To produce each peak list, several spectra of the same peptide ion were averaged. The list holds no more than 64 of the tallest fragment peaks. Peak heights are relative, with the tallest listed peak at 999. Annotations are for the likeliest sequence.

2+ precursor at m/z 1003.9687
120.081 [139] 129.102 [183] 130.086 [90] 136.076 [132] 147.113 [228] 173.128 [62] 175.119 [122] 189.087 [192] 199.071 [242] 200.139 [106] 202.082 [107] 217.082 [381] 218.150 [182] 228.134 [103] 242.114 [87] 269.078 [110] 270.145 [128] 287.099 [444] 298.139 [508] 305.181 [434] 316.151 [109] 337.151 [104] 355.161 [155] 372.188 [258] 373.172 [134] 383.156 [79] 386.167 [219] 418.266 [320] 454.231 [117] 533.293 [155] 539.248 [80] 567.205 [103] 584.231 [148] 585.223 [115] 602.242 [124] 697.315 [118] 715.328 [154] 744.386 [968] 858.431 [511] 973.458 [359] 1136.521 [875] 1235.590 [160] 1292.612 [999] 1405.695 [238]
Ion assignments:
y1-H2O 129.10
y1-NH3 130.09
imm(Y) 136.08
y1 147.11
a2 189.09
b2-H2O 199.07
y2-H2O 200.14
b2 217.08
y2 218.15
int(GNN[Deamidated]) 287.10
b3-H2O 298.14
y3 305.18
b3 316.15
b4-H2O 355.16
int(TVGN) 372.19
b4 373.17
int(VGNN[Deamidated]) 386.17
y4 418.27
y5 533.29
b6-H2O 584.23
b6 602.24
b7-H2O 697.32
b7 715.33
y7 744.39
y8 858.43
y9 973.46
y10 1136.52
y11 1235.59
y12 1292.61
y13 1405.70
First choice: DTVGNN[Deamidated]IGVYDNPNDLSAK, 55%; DTVGN[Deamidated]NIGVYDNPNDLSAK, 40%
These differ only in where the modification sits.
Protein: Formate dehydrogenase-O iron-sulfur subunit (fdoH, P0AAJ5)

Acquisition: Organism: Escherichia coli. The technique used to fragment the peptides was HCD.